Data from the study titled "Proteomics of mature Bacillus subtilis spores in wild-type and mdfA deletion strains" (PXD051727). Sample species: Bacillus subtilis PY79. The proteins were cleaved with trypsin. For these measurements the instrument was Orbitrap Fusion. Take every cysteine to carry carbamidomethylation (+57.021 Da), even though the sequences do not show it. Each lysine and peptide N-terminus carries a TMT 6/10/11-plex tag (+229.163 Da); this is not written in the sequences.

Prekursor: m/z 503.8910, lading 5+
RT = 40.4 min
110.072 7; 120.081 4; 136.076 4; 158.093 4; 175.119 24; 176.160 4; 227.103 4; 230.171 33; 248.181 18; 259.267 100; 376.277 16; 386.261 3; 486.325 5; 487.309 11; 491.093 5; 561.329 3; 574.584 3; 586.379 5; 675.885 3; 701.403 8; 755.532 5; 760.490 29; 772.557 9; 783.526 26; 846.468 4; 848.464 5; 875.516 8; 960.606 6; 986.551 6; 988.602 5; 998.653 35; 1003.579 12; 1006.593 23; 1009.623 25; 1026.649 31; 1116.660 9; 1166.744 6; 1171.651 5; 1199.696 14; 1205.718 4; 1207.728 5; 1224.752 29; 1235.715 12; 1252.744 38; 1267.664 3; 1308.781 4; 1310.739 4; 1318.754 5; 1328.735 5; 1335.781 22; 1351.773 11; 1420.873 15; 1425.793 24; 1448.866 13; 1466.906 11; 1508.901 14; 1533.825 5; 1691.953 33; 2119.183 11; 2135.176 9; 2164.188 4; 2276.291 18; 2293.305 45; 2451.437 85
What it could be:
  GRKPEPEM[+15.9949]LQDLKDR [0.99]
Formula: C100[13C]12H190N27[15N]3O32S | Monoisotopic mass: 2514.4197 Da | Error: -0.4 ppm | Matched intensity: 48% | Bonds covered: 7 of 14 | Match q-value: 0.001 | Protein: Coproporphyrin III ferrochelatase (cpfC, P32396) | Neutral mass: 2514.419 Da | Order not shown by the fragments: G1-E5, P6-E7, L12-D14
Annotation:
m/z 158.093: y1-NH3+
m/z 175.119: y1+
m/z 230.171: whole tag
m/z 491.093: precursor-CH4SO^5
m/z 586.379: internal DLK
m/z 701.403: internal DLKD
m/z 760.490: y4+
m/z 772.557: a3+
m/z 783.526: b3-NH3+
m/z 875.516: y5+
m/z 986.551: y6-NH3+
m/z 998.653: a5+
m/z 1003.579: y6+
m/z 1009.623: b5-NH3+
m/z 1026.649: b5+
m/z 1116.660: y7+
m/z 1199.696: y8-CH4SO+
m/z 1224.752: a7+
m/z 1235.715: b7-NH3+
m/z 1252.744: b7+
m/z 1328.735: y9-CH4SO+
m/z 1335.781: b8-CH4SO+
m/z 1425.793: y10-CH4SO+
m/z 1448.866: b9-CH4SO+
m/z 1691.953: b11-CH4SO+